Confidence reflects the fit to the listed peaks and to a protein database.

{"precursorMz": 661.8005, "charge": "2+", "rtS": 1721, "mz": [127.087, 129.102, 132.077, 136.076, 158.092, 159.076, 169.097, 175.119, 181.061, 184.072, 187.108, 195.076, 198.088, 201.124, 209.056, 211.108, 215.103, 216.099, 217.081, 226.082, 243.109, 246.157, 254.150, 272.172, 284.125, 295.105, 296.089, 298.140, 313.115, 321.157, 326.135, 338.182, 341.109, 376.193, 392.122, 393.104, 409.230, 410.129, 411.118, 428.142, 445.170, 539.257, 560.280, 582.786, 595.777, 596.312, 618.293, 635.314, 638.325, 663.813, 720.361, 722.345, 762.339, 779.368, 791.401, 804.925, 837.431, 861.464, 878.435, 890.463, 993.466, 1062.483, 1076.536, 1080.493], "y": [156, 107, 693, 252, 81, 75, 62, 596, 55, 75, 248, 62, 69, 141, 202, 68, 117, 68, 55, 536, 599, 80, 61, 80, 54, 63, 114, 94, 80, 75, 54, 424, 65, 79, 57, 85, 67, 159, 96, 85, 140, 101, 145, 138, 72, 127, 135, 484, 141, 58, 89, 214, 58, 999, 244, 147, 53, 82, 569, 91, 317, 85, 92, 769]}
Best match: NQSDVGSPAEYR
ID confidence: very strong
PTMs: none
Formula: C54H83N17O22
Mass error: -2.6 ppm
Share of listed intensity explained: 63%
Bonds covered: 8 of 11
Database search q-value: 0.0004
Neutral mass: 1321.586 Da
Assigned peaks: 136.076: Y immonium, 158.092: y1-NH3, 169.097: int PA, 175.119: y1, 187.108: int DV-CO, 198.088: int QS-H2O, 215.103: int DV, 216.099: int QS, 226.082: b2-NH3, 243.109: b2, 298.140: int PAE, 313.115: b3-NH3, 321.157: y2-NH3, 338.182: y2, 428.142: b4-NH3, 445.170: b4, 595.777: y11-H2O^2+, 618.293: y5-NH3, 635.314: y5, 722.345: y6, 762.339: y7-NH3, 779.368: y7, 878.435: y8, 993.466: y9, 1062.483: y10-H2O, 1080.493: y10

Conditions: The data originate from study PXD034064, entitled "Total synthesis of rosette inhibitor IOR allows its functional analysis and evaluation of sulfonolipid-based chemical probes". Proteins were digested with trypsin.